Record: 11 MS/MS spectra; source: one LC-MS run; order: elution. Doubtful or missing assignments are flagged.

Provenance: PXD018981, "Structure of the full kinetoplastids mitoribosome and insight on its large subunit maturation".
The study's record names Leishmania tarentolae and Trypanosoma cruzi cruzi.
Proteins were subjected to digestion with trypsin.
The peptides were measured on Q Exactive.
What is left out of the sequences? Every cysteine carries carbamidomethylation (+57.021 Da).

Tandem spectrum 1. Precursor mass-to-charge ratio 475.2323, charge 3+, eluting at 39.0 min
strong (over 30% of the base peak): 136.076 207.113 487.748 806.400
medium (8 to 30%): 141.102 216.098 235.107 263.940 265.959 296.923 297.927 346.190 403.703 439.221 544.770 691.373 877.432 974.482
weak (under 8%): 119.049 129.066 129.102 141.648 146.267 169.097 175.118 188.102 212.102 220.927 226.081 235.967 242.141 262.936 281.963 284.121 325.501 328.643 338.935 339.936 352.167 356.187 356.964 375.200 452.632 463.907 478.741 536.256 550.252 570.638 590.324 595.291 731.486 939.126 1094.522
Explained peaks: [(175.118, "y1"), (375.200, "y3"), (188.102, "y3^2"), (590.324, "y5"), (691.373, "y6"), (346.190, "y6^2"), (806.400, "y7"), (403.703, "y7^2"), (877.432, "y8"), (439.221, "y8^2"), (974.482, "y9"), (487.748, "y9^2"), (544.770, "y10^2"), (595.291, "y11^2"), (235.107, "b2"), (478.741, "y9-H2O^2"), (536.256, "y10-NH3^2"), (207.113, "a2"), (141.102, "int(PA-CO)"), (169.097, "int(PA)"), (212.102, "int(NP)"), (216.098, "int(TN)"), (284.121, "int(PAN[Deamidated])"), (136.076, "imm(Y)")]
Suggested sequence: YATNPAN[Deamidated]TSKAER 99%
Calculated mass: 1422.6739 Da
Backbone bonds with an ion: 9 of 12

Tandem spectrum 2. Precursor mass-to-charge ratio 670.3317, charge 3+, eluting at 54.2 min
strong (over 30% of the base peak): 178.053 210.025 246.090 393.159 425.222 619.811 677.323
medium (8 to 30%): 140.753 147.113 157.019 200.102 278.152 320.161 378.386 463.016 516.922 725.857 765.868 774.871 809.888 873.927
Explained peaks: [(619.811, "y11^2"), (677.323, "y12^2"), (725.857, "y13^2"), (809.888, "y15^2"), (873.927, "y17^2"), (320.161, "b3"), (765.868, "y14-NH3^2"), (200.102, "int(GAA)")]
Suggested sequence: VYGAAPPN[Deamidated]GTGQMQPARHR 90%
Calculated mass: 2007.9697 Da
Backbone bonds with an ion: 6 of 18
From protein: 30S ribosomal protein S8 (C3747_2g599, A0A2V2XTC2)
Residues: 12-30

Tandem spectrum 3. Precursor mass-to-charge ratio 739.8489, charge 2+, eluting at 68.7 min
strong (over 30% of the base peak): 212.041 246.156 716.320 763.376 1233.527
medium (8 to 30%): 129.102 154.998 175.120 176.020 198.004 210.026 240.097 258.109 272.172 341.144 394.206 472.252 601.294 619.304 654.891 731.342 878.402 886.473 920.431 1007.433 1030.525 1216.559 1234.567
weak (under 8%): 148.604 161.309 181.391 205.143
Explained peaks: [(175.120, "y1"), (246.156, "y2"), (763.376, "y7"), (878.402, "y8"), (1007.433, "y9"), (472.252, "b4"), (601.294, "b5"), (716.320, "b6"), (1233.527, "b11"), (731.342, "prec-NH3^2")]
Suggested sequence: RSLDEN[Deamidated]GFPTDAR 85%
Calculated mass: 1477.6797 Da
Backbone bonds with an ion: 5 of 12

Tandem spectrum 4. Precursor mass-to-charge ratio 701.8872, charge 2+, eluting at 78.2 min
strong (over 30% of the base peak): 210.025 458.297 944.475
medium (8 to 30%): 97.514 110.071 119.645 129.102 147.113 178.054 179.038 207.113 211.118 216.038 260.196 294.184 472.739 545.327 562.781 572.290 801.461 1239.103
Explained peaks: [(147.113, "y1"), (260.196, "y2"), (458.297, "y4"), (944.475, "b8"), (472.739, "b8^2"), (129.102, "y1-H2O"), (211.118, "b2-NH3"), (562.781, "b10-H2O^2"), (110.071, "imm(H)")]
Suggested sequence: ARAFVFHDPTLK as its M+1 isotope 90%
Calculated mass: 1400.7565 Da
Backbone bonds with an ion: 3 of 11
From protein: Mitochondrial RNA binding protein 1 (C3747_69g186, A0A2V2WP55)
Residues: 15-26

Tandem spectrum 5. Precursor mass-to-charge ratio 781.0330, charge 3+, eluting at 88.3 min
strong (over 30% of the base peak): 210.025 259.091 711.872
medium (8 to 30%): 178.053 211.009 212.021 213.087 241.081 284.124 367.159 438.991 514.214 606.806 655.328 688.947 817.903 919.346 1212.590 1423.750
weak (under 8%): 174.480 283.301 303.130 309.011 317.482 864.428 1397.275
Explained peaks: [(919.346, "y8"), (303.130, "b4"), (1212.590, "b12"), (606.806, "b12^2"), (655.328, "b13^2"), (711.872, "b14^2"), (817.903, "b16^2"), (259.091, "y2-H2O"), (284.124, "int(PDA)"), (514.214, "int(PDATE)")]
Suggested sequence: SSGAKKPPSGWEPIPDATEEEE 60%

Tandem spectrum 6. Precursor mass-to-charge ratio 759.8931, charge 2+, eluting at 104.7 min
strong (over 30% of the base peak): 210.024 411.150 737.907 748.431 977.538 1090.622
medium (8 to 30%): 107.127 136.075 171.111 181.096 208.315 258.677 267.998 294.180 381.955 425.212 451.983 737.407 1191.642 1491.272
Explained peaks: [(425.212, "y3"), (748.431, "y6"), (977.538, "y8"), (1090.622, "y9"), (411.150, "b4-H2O"), (136.075, "imm(Y)")]
Suggested sequence: DDPTITQPLIYSR 90%
Calculated mass: 1517.7726 Da
Backbone bonds with an ion: 4 of 12

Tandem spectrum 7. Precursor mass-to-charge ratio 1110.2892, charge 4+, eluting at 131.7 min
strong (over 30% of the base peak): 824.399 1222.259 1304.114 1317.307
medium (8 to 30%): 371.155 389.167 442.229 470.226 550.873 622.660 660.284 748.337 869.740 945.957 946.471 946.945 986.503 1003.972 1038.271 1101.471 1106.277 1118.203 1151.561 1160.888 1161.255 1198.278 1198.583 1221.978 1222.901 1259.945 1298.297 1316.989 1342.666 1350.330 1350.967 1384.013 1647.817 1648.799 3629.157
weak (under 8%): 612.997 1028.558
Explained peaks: [(1647.817, "y14"), (824.399, "y14^2"), (945.957, "y16^2"), (1304.114, "y22^2"), (869.740, "y22^3"), (1316.989, "y34^3"), (389.167, "b4"), (660.284, "b7"), (1151.561, "b21^2"), (371.155, "b4-H2O"), (470.226, "b5-H2O"), (1342.666, "b13-H2O")]
Suggested sequence: TGETVGDIALQQFRNAQPFDIEDKDPQGMQRPSPEVYMK as its M+2 isotope 55%

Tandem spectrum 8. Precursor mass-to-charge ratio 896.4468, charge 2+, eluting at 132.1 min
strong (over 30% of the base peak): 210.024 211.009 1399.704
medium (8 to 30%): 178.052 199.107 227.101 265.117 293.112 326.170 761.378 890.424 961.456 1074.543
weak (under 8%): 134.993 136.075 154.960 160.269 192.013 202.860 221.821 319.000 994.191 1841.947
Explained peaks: [(761.378, "y6"), (890.424, "y7"), (961.456, "y8"), (1074.543, "y9"), (1399.704, "y12"), (293.112, "b2"), (265.117, "a2"), (326.170, "int(VPE)"), (136.075, "imm(Y)")]
Suggested sequence: EYVPEVLAESLEEQR as its M+1 isotope 90%
Calculated mass: 1789.8734 Da
Backbone bonds with an ion: 6 of 14

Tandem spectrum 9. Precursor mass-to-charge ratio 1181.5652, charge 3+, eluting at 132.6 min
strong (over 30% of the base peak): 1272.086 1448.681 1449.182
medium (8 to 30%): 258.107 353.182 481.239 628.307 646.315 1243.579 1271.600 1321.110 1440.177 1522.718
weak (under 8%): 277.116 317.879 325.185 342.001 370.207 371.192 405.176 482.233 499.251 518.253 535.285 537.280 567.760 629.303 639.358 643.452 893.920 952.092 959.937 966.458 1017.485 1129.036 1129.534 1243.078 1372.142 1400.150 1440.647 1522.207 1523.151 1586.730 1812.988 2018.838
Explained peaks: [(537.280, "y5"), (893.920, "y17^2"), (1129.036, "y21^2"), (1243.078, "y23^2"), (1271.600, "y24^2"), (1321.110, "y25^2"), (1400.150, "y27^2"), (1448.681, "y28^2"), (1522.207, "y29^2"), (258.107, "b2"), (371.192, "b3"), (499.251, "b4"), (646.315, "b5"), (1440.177, "y28-NH3^2"), (353.182, "b3-H2O"), (481.239, "b4-H2O"), (482.233, "b4-NH3"), (628.307, "b5-H2O"), (629.303, "b5-NH3"), (370.207, "int(QLQ)"), (1129.534, "y21^2 iso1"), (1243.579, "y23^2 iso1"), (1449.182, "y28^2 iso1"), (1522.718, "y29^2 iso1")]
Suggested sequence: EQLQFPGTVGPMPEIMSATGRPAESYTEAYGAR as its M+1 isotope 90%
Calculated mass: 3540.6654 Da
Backbone bonds with an ion: 11 of 32

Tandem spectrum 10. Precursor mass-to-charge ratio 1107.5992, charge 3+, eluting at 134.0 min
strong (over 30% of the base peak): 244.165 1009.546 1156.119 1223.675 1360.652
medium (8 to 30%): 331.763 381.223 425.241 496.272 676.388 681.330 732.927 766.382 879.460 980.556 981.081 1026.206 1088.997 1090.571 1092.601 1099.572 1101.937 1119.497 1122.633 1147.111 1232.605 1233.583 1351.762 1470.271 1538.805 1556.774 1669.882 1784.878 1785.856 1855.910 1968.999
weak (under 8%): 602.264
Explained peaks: [(244.165, "y2"), (381.223, "y3"), (1009.546, "y9"), (1122.633, "y10"), (1223.675, "y11"), (1351.762, "y12"), (676.388, "y12^2"), (732.927, "y13^2"), (980.556, "y18^2"), (1119.497, "b10"), (1232.605, "b11"), (1360.652, "b12"), (1556.774, "b14"), (1669.882, "b15"), (1784.878, "b16"), (1855.910, "b17"), (1968.999, "b18"), (1099.572, "b20^2"), (1156.119, "b21^2"), (1470.271, "b27^2"), (1538.805, "b28^2"), (496.272, "y9-H2O^2"), (1090.571, "b20-H2O^2"), (1147.111, "b21-H2O^2"), (425.241, "int(PVLD)")]
Suggested sequence: MESTAVSREQLQPVLDALKTLPEGFVVHPK as its M+1 isotope 90%
Calculated mass: 3318.7646 Da
Backbone bonds with an ion: 13 of 29

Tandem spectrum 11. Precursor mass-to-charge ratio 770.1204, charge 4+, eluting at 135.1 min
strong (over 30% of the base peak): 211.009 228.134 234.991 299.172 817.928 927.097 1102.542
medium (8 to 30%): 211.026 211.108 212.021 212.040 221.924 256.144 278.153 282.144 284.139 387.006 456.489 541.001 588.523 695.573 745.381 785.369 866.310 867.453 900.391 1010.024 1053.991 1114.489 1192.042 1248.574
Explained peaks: [(278.153, "y2"), (785.369, "y6"), (900.391, "y7"), (1114.489, "y9"), (228.134, "b2"), (299.172, "b3"), (211.108, "b2-NH3"), (282.144, "b3-NH3")]
Suggested sequence: NLAPWLEM[Oxidation]YQKELDSKDVDFCSLMK as its M+1 isotope 80%; alternatively NLAPWLEM[Oxidation]YQ[Deamidated]KELDSKDVDFCSLMK 5%